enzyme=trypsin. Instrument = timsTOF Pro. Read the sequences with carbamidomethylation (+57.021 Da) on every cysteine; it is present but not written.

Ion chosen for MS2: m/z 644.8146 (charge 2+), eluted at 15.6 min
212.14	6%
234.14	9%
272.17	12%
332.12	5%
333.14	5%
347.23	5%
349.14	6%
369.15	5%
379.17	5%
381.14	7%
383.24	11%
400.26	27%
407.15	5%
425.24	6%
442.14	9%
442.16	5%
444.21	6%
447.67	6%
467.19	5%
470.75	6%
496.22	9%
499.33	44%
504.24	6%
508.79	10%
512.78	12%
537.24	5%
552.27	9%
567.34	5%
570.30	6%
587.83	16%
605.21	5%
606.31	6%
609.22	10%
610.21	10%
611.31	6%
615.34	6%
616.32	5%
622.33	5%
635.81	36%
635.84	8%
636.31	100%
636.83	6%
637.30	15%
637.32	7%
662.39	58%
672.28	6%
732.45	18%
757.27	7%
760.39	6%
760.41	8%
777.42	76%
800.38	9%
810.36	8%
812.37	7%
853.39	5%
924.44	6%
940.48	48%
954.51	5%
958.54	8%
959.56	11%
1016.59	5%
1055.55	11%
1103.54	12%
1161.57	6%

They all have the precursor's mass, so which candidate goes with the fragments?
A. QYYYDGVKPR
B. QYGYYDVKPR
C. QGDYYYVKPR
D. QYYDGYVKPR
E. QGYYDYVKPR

Chosen: E (QGYYDYVKPR).

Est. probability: 0.99
Interpreted peaks: 636.31: precursor-NH3²⁺; 777.42: y_6; 662.39: y_5; 940.48: y_7; 499.33: y_4; 635.81: precursor-H2O²⁺; 400.26: y_3; 1103.54: y_8; 272.17: y_2; 383.24: y_3-NH3; 609.22: b_5-H2O; 610.21: b_5-NH3; 552.27: y_8²⁺; 760.39: y_6-NH3; 470.75: y_7²⁺; 605.21: internal YYDY; 442.16: internal YYD; 332.12: b_3-NH3